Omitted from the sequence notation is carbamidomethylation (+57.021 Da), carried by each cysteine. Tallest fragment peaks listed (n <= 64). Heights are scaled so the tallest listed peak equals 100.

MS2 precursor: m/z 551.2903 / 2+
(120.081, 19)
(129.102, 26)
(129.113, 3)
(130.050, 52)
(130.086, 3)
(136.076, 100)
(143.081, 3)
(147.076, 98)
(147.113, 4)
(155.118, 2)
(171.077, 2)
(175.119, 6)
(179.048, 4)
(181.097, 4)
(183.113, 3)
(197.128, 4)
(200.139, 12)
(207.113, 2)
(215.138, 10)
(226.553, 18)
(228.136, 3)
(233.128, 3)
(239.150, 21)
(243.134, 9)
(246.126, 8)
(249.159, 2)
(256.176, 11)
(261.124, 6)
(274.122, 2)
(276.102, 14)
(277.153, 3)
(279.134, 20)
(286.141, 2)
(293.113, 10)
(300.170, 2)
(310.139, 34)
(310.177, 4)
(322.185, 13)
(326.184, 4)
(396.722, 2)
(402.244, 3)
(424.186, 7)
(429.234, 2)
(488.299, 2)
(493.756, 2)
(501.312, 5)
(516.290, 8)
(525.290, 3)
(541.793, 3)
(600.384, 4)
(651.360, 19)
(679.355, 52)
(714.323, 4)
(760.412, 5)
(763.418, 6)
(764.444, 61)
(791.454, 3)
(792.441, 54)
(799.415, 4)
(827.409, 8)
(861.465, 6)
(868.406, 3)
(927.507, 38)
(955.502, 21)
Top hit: VRPYYIYQ
Probability correct: 0.98
Runners-up: none
Calculated monoisotopic mass: 1100.5655 Da
Precursor mass error: +0.5 ppm
Intensity explained: 70%
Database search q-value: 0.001
From protein: L-lysine 2,3-aminomutase (Ferpe_0541, H9UAY6)
Protein positions: 286-293
Protein's organism: Fervidobacterium pennivorans
Precursor neutral mass: 1100.566 Da
Assignments:
- 129.113: imm(R)
- 130.050: y1-NH3
- 136.076: imm(Y)
- 147.076: y1
- 233.128: int(PY-CO)
- 239.150: b2-NH3
- 249.159: int(YI-CO)
- 256.176: b2
- 261.124: int(PY)
- 277.153: int(YI)
- 293.113: y2-NH3
- 310.139: y2
- 396.722: b6 2+
- 424.186: int(PYY)
- 488.299: a4
- 516.290: b4
- 651.360: a5
- 679.355: b5
- 764.444: a6
- 792.441: b6
- 927.507: a7
- 955.502: b7

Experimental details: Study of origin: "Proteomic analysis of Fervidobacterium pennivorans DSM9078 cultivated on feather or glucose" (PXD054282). Sample species: Fervidobacterium pennivorans DSM 9078. Sample conditions: strain: DSM 9078; genome: CP003260. Digestion protease: trypsin. Instrument of acquisition: Orbitrap Exploris 480.